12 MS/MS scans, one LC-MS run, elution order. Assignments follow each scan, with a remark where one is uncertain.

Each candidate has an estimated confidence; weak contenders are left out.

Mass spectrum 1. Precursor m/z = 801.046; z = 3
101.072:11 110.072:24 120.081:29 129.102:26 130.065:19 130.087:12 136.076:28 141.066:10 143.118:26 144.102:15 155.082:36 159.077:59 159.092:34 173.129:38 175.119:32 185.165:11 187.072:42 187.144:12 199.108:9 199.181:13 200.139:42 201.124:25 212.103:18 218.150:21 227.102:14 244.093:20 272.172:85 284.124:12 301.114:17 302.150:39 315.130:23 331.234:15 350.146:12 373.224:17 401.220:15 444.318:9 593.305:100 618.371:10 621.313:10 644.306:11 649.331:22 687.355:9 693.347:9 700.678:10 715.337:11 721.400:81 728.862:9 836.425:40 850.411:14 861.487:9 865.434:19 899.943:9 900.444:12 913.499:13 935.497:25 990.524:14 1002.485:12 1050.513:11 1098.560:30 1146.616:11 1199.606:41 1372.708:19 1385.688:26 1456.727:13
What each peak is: 120.081 [imm F] | 136.076 [imm Y] | 155.082 [internal PG] | 159.077 [a2] | 159.092 [imm W] | 175.119 [y1] | 187.072 [b2] | 212.103 [internal NP] | 244.093 [internal NE] | 301.114 [b3] | 302.150 [internal PGF] | 315.130 [internal NEA] | 401.220 [internal PGFV] | 593.305 [y5] | 644.306 [internal PGFVNE] | 693.347 [y11 2+] | 700.678 [y18 3+] | 721.400 [y6] | 728.862 [y12 2+] | 836.425 [y7] | 850.411 [y14 2+] | 899.943 [y15 2+] | 900.444 [y15 2+ M+1] | 935.497 [y8] | 1050.513 [y18 2+] | 1098.560 [y9] | 1199.606 [y10] | 1385.688 [y11] | 1456.727 [y12]
Leading candidate: DANPGFVNEAWTYVDKPGTYR as its M+1 isotope
Match confidence: secure, 99%
Other candidates: none in contention
Monoisotopic mass: 2399.1182 Da | Residues whose order the peaks leave open: D1-A2, P4-F6, N8-E9, P17-Y20

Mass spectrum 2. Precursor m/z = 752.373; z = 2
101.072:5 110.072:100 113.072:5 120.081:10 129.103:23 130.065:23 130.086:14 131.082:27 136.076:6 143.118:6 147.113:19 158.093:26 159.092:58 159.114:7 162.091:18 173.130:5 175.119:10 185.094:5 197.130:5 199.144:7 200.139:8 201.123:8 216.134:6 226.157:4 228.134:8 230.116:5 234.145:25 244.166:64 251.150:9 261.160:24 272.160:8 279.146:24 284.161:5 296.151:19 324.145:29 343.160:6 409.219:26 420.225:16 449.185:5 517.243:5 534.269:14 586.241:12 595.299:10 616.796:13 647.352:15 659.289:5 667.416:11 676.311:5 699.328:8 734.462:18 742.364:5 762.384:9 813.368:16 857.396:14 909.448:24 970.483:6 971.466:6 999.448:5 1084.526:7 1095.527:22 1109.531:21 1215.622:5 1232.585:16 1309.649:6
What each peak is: 110.072 [imm H] | 120.081 [imm F] | 129.103 [y1-H2O] | 130.086 [y1-NH3] | 131.082 [a1] | 147.113 [y1] | 159.092 [imm W] | 200.139 [internal LN-CO] | 216.134 [y2-H2O] | 228.134 [internal LN] | 234.145 [y2] | 244.166 [a2] | 251.150 [internal IH] | 272.160 [b2] | 296.151 [internal HW-CO] | 324.145 [internal HW] | 343.160 [internal DLN] | 409.219 [b3] | 420.225 [y3] | 449.185 [internal WFD] | 517.243 [y4-NH3] | 534.269 [y4] | 586.241 [internal HWFD] | 595.299 [b4] | 616.796 [y9 2+] | 647.352 [y5] | 742.364 [b5] | 762.384 [y6] | 857.396 [b6] | 909.448 [y7] | 970.483 [b7] | 1084.526 [b8] | 1095.527 [y8] | 1232.585 [y9]
Leading candidate: [Carbamidomethyl]-TIHWFDLNWSK
Match confidence: favoured, 65%
Other candidates: none of these [outside chance, 35%]

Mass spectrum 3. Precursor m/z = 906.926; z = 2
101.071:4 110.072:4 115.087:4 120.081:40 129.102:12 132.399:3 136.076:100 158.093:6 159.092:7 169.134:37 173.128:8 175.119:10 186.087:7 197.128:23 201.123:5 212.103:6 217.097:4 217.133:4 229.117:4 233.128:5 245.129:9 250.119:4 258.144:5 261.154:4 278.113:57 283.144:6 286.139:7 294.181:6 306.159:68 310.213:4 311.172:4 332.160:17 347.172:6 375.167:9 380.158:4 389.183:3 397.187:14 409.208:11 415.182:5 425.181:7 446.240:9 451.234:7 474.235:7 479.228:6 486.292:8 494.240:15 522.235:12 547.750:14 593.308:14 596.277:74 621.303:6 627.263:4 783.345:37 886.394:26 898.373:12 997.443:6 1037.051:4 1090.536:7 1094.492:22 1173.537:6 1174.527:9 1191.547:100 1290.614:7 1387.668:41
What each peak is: 101.071 [imm Q] | 120.081 [imm F] | 136.076 [imm Y] | 158.093 [y1-NH3] | 169.134 [internal PV-CO] | 175.119 [y1] | 197.128 [internal PV] | 217.133 [internal FP-CO] | 245.129 [internal FP] | 250.119 [a3] | 278.113 [b3] | 294.181 [internal PVP] | 306.159 [y2] | 397.187 [a4] | 409.208 [internal PPVD] | 425.181 [b4] | 494.240 [a5] | 522.235 [b5] | 547.750 [y9 2+] | 593.308 [a6] | 596.277 [y10 2+] | 621.303 [b6] | 783.345 [y6] | 898.373 [y7] | 997.443 [y8] | 1094.492 [y9] | 1173.537 [y10-H2O] | 1174.527 [y10-NH3] | 1191.547 [y10] | 1290.614 [y11] | 1387.668 [y12]
Leading candidate: GGYFPVPPVDSFQDMR as its M+1 isotope
Match confidence: secure, 99%
Other candidates: none in contention
Monoisotopic mass: 1810.8349 Da | Residues whose order the peaks leave open: G1-Y3, S11-D14

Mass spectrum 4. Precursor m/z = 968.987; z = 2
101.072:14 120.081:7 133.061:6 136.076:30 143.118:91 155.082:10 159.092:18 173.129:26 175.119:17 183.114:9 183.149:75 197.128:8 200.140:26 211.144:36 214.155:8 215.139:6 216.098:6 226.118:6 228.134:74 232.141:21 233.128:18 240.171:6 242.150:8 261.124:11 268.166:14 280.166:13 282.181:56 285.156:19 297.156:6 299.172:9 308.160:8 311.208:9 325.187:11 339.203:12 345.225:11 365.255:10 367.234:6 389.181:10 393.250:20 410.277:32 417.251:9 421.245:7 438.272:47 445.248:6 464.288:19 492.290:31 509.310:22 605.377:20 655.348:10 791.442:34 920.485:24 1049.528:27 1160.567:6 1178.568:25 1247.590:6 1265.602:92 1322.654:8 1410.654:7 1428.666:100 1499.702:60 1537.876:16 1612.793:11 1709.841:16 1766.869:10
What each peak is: 120.081 [imm F] | 136.076 [imm Y] | 143.118 [a1] | 155.082 [internal GP] | 175.119 [y1] | 183.149 [internal PL-CO] | 200.140 [a2] | 211.144 [internal PL] | 228.134 [b2] | 232.141 [y2] | 268.166 [internal GPL] | 282.181 [internal PLA] | 325.187 [b3] | 339.203 [internal GPLA] | 345.225 [y3] | 410.277 [a4] | 438.272 [b4] | 445.248 [internal PLAY] | 492.290 [y4] | 509.310 [b5] | 605.377 [y5] | 791.442 [y7] | 920.485 [y8] | 1049.528 [y9] | 1160.567 [y10-H2O] | 1178.568 [y10] | 1247.590 [y11-H2O] | 1265.602 [y11] | 1410.654 [y12-H2O] | 1428.666 [y12] | 1499.702 [y13] | 1612.793 [y14] | 1709.841 [y15] | 1766.869 [y16]
Leading candidate: [Carbamidomethyl]-LGPLAYSEEEGEIFLGR
Match confidence: probable, 85%
Other candidates: none of these [outside chance, 15%]
Monoisotopic mass: 1935.9578 Da | Residues whose order the peaks leave open: G11-E12

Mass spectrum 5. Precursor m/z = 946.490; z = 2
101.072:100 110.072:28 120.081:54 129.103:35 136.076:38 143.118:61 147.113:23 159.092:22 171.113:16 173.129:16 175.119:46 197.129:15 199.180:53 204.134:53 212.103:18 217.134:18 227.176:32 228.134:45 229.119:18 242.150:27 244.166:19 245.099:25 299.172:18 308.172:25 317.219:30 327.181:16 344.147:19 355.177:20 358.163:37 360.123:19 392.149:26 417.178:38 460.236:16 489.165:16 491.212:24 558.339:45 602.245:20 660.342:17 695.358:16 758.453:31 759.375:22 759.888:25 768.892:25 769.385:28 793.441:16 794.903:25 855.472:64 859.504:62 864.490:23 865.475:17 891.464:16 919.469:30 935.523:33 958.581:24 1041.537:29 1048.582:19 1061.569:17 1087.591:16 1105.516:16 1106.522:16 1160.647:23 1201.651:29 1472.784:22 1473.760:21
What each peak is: 120.081 [imm F] | 129.103 [y1-H2O] | 147.113 [y1] | 199.180 [a2] | 204.134 [y2] | 227.176 [b2] | 317.219 [y3] | 358.163 [internal DEL] | 360.123 [internal PM[Oxidation]D] | 489.165 [internal Q[Deamidated]PM[Oxidation]D] | 759.888 [y14-H2O 2+] | 768.892 [y14 2+] | 793.441 [y7] | 864.490 [y8] | 935.523 [y9]
Leading candidate: ILQ[Deamidated]PM[Oxidation]DELAASEFLLGK
Match confidence: probable, 90%
Other candidates: none in contention
Monoisotopic mass: 1890.9649 Da | Residues whose order the peaks leave open: P4-L8, S11-L14

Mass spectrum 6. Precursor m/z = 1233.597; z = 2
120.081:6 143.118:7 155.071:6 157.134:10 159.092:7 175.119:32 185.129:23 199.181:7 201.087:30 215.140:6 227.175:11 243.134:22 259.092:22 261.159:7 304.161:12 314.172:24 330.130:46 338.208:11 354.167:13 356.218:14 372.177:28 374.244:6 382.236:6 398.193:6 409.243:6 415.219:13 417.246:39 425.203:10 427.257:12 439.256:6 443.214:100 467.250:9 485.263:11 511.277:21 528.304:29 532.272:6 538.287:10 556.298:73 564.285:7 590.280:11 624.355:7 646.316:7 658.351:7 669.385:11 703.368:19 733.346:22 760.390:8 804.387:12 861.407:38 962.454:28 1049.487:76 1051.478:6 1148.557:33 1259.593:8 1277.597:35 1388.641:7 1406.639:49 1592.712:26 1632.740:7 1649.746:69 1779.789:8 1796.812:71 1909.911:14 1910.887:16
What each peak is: 120.081 [imm F] | 157.134 [a2] | 159.092 [imm W] | 175.119 [y1] | 185.129 [b2] | 199.181 [internal LI-CO] | 201.087 [internal AE] | 215.140 [internal EL-CO] | 227.175 [internal LI] | 243.134 [internal EL] | 259.092 [internal EE] | 261.159 [internal IF] | 304.161 [y2] | 314.172 [b3] | 330.130 [internal AEE] | 338.208 [internal ELI-H2O] | 354.167 [internal EEL-H2O] | 356.218 [internal ELI] | 372.177 [internal EEL] | 374.244 [internal LIF] | 415.219 [a4] | 417.246 [y3] | 425.203 [b4-H2O] | 443.214 [b4] | 485.263 [internal EELI] | 528.304 [a5] | 532.272 [y4] | 538.287 [b5-H2O] | 556.298 [b5] | 646.316 [y5] | 669.385 [b6] | 733.346 [y6] | 804.387 [y7] | 861.407 [y8] | 962.454 [y9] | 1049.487 [y10] | 1148.557 [y11] | 1259.593 [y12-H2O] | 1277.597 [y12] | 1388.641 [y13-H2O] | 1406.639 [y13] | 1592.712 [y14] | 1649.746 [y15] | 1779.789 [y16-NH3] | 1796.812 [y16]
Leading candidate: IAEELIFGWEEVSTGASNDIER as its M+1 isotope
Match confidence: secure, 99%
Other candidates: none in contention
Monoisotopic mass: 2464.1758 Da | Residues whose order the peaks leave open: I1-A2

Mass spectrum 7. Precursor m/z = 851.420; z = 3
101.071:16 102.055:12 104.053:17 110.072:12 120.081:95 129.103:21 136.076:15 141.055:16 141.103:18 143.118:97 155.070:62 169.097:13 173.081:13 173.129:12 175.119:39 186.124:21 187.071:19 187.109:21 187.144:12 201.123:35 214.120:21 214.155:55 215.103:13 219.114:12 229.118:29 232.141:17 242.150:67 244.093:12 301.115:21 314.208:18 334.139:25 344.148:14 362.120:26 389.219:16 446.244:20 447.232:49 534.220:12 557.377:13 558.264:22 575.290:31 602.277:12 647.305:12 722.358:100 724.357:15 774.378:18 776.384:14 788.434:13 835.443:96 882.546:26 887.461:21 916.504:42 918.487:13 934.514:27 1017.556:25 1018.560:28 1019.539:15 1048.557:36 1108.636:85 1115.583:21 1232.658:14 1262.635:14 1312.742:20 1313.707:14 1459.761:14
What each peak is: 101.071 [imm Q] | 102.055 [imm E] | 120.081 [imm F] | 175.119 [y1] | 187.071 [b2] | 301.115 [internal GQD] | 334.139 [b3] | 344.148 [internal DID] | 389.219 [internal IFQ] | 447.232 [y4] | 534.220 [b5] | 558.264 [y5-NH3] | 575.290 [y5] | 647.305 [b6] | 722.358 [y6] | 835.443 [y7] | 916.504 [y8-H2O] | 934.514 [y8] | 1048.557 [y9]
Leading candidate: GEFAELGQDIDIDVNVIFQGTNR as its M+2 isotope
Match confidence: probable, 95%
Other candidates: none in contention
Monoisotopic mass: 2549.2398 Da | Residues whose order the peaks leave open: G1-E2, A4-E5, G7-V14, G20-N22

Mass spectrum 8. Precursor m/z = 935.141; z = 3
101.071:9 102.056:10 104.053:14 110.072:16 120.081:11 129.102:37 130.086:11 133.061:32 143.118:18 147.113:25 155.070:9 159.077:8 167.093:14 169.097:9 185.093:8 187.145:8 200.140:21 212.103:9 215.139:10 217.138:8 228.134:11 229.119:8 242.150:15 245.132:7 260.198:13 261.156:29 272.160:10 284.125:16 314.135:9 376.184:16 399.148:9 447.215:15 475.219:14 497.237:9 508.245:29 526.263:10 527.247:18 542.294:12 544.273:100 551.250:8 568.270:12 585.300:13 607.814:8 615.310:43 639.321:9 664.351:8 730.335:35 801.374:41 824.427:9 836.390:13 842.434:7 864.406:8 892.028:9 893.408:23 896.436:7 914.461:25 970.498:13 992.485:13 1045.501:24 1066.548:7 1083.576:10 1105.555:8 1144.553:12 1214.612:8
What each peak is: 101.071 [imm Q] | 102.056 [imm E] | 104.053 [imm M] | 129.102 [y1-H2O] | 130.086 [y1-NH3] | 147.113 [y1] | 159.077 [b2] | 169.097 [internal AP] | 187.145 [internal IT-CO] | 215.139 [internal IT] | 217.138 [internal LM-CO] | 228.134 [internal VAG] | 229.119 [internal EV] | 242.150 [internal LQ] | 245.132 [internal LM] | 261.156 [y2] | 272.160 [b3] | 284.125 [internal DAP] | 376.184 [y3] | 447.215 [y4] | 497.237 [b5-NH3] | 526.263 [y5-H2O] | 527.247 [y5-NH3] | 544.273 [y5] | 568.270 [b6-NH3] | 585.300 [b6] | 615.310 [y6] | 730.335 [y7] | 801.374 [y8] | 824.427 [b9-H2O] | 842.434 [b9] | 896.436 [b10-NH3] | 914.461 [y9] | 970.498 [b11] | 1045.501 [y10] | 1066.548 [b12-NH3] | 1083.576 [b12] | 1144.553 [y11] | 1214.612 [b13]
Leading candidate: SALQNAASVAGLMITTEVMIADAPADNK as its M+1 isotope
Match confidence: secure, 99%
Other candidates: none in contention
Monoisotopic mass: 2801.3939 Da | Residues whose order the peaks leave open: S1-A2, Q4-A6, A7-V9, A10-G11, I14-E17

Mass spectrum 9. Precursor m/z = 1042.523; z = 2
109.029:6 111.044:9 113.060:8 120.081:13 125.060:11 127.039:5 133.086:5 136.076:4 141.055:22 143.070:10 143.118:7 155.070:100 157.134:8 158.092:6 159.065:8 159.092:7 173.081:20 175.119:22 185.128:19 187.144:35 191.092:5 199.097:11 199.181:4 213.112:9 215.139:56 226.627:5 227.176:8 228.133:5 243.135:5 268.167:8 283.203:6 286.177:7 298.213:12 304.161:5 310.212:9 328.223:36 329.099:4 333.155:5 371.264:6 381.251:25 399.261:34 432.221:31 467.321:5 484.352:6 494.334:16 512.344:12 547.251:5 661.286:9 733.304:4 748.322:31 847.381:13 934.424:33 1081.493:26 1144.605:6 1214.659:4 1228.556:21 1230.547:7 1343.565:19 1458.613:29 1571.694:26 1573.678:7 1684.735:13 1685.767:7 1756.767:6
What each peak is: 120.081 [imm F] | 157.134 [internal LA-CO] | 158.092 [y1-NH3] | 175.119 [y1] | 185.128 [internal LA] | 187.144 [a2] | 199.181 [internal LL-CO] | 215.139 [b2] | 227.176 [internal LL] | 298.213 [internal LLA] | 304.161 [y2] | 310.212 [b3-H2O] | 328.223 [b3] | 371.264 [a4] | 381.251 [b4-H2O] | 399.261 [b4] | 432.221 [y3] | 484.352 [a5] | 494.334 [b5-H2O] | 512.344 [b5] | 547.251 [y4] | 661.286 [y5] | 748.322 [y6] | 847.381 [y7] | 934.424 [y8] | 1081.493 [y9] | 1228.556 [y10] | 1458.613 [y12] | 1571.694 [y13]
Leading candidate: TLLALLDDFFSVSNDQER as its M+1 isotope
Match confidence: secure, 99%
Other candidates: none in contention
Monoisotopic mass: 2082.0269 Da | Residues whose order the peaks leave open: T1-L2

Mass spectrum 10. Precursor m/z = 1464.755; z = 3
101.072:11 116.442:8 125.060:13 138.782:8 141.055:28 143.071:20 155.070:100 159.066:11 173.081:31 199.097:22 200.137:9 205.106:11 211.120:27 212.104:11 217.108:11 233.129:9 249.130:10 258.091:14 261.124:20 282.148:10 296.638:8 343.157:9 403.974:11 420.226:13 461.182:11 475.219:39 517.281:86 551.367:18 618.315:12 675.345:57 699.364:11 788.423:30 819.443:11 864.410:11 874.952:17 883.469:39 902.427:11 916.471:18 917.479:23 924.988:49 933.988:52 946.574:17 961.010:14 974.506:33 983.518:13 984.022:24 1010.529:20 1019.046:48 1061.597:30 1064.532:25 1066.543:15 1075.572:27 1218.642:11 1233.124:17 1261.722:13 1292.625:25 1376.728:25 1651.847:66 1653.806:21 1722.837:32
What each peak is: 101.072 [imm Q] | 211.120 [b2-NH3] | 420.226 [y3] | 475.219 [internal PYVD] | 517.281 [y4] | 551.367 [b5] | 675.345 [y6] | 788.423 [y7] | 917.479 [y8] | 1064.532 [y9] | 1651.847 [y14]
Leading candidate: ARPLIQMALDSLDFN[Deamidated]QTVELADKVAPYVDIFEIGTPC[Carbamidomethyl]IK
Match confidence: outside chance, 35%
Other candidates: ARPLIQ[Deamidated]MALDSLDFNQTVELADKVAPYVDIFEIGTPC[Carbamidomethyl]IK [outside chance, 10%]; ARPLIQMALDSLDFNQ[Deamidated]TVELADKVAPYVDIFEIGTPC[Carbamidomethyl]IK [outside chance, 10%]; none of these [uncertain, 45%]

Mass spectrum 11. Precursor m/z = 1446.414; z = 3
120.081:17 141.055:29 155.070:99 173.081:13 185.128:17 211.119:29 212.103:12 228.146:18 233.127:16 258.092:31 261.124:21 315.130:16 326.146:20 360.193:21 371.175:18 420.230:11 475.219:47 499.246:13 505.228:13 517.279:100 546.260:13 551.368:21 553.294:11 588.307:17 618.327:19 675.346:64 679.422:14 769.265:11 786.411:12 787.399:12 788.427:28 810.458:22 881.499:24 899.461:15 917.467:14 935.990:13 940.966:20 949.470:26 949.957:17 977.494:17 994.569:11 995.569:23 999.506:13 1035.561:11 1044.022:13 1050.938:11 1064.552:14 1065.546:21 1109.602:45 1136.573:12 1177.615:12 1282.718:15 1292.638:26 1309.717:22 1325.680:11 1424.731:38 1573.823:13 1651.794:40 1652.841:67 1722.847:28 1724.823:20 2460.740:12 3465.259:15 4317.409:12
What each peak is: 120.081 [imm F] | 185.128 [internal AL] | 211.119 [b2-NH3] | 228.146 [b2] | 233.127 [internal PY-CO] | 261.124 [internal PY] | 371.175 [internal PC[Carbamidomethyl]I] | 420.230 [y3] | 475.219 [internal PYVD] | 505.228 [internal DIFE] | 517.279 [y4] | 551.368 [b5] | 618.327 [y5] | 675.346 [y6] | 679.422 [b6] | 786.411 [b14 2+] | 788.427 [y7] | 810.458 [b7] | 881.499 [b8] | 899.461 [y8-H2O] | 917.467 [y8] | 949.957 [b17-H2O 2+] | 994.569 [b9] | 995.569 [b9 M+1] | 999.506 [b18-H2O 2+] | 1044.022 [b19 2+] | 1064.552 [y9] | 1065.546 [y9 M+1] | 1109.602 [b10] | 1177.615 [y10] | 1292.638 [y11] | 1309.717 [b12] | 1424.731 [b13] | 1722.847 [y15]
Leading candidate: ARPLIQMALDSLDFDQ[Deamidated]TVALADKVAPYVDIFEIGTPC[Carbamidomethyl]IK as its M+2 isotope
Match confidence: probable, 90%
Other candidates: none in contention
Monoisotopic mass: 4334.2218 Da | Residues whose order the peaks leave open: A1-R2, P3-I5, S11-L12, D15-A19, L20-V24, A25-V28, C37-K39

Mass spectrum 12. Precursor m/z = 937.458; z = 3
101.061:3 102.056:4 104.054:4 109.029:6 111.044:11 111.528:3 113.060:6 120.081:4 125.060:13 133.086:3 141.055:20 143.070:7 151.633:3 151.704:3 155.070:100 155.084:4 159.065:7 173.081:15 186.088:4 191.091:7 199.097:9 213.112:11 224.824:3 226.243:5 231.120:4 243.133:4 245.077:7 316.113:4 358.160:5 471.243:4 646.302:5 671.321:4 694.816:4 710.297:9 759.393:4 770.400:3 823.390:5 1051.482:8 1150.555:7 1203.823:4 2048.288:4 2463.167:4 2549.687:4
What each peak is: 102.056 [a1] | 104.054 [imm M] | 245.077 [b2] | 358.160 [b3] | 471.243 [b4] | 646.302 [y6-CH4SO] | 671.321 [b6] | 710.297 [y6] | 770.400 [b7] | 823.390 [y7] | 1051.482 [y9] | 1150.555 [y10]
Leading candidate: EDILEAVANMTVMEIVDLISAM[Oxidation]EEK as its M+1 isotope
Match confidence: probable, 90%
Other candidates: none in contention
Monoisotopic mass: 2808.3483 Da | Residues whose order the peaks leave open: E1-D2, E5-A6, A8-I15, D17-L18, S20-K25

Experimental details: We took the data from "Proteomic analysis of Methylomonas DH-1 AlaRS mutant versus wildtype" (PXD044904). The sample analysed here came from Methylomonas sp. Cell lysate proteins (100 µg) in TEAB reduced with DTT, alkylated with IAA, trypsin-digested, desalted on Oasis HLB; nanoLC on PepMap C18 50 cm, 130 min gradient; Q Exactive Plus positive mode, data-dependent top 12. Sample conditions: strain: DH-1; material: cells; medium: nitrate mineral salts medium with 20% methane. Digested with trypsin. MS instrument: Q Exactive Plus | fragmentation: HCD.